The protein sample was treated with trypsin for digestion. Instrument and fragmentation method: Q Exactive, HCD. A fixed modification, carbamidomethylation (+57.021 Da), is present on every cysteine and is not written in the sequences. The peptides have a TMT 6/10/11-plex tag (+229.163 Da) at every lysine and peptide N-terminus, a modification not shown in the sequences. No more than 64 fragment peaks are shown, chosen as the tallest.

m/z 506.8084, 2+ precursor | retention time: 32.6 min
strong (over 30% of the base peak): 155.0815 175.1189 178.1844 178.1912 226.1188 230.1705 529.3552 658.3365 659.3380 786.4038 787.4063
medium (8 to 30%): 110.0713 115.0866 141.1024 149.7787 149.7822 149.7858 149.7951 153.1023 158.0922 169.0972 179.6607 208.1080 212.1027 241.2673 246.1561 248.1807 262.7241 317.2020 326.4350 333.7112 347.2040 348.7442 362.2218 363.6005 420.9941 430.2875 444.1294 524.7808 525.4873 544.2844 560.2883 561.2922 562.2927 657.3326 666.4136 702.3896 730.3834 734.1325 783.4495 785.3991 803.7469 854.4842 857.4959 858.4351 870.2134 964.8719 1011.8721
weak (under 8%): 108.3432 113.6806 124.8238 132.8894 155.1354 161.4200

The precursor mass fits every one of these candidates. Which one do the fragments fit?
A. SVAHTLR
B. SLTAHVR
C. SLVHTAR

Option: C; peptide: SLVHTAR. b and y ions with a match: 2 for A, 3 for B and 8 for C.

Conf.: almost certain
Matched peaks: 175.1189 [y1] | 529.3552 [b3] | 230.1705 [tag ion] | 110.0713 [immonium H] | 430.2875 [b2] | 666.4136 [b4] | 333.7112 [b4²⁺] | 317.2020 [b1] | 246.1561 [y2] | 347.2040 [y3] | 158.0922 [y1-NH3]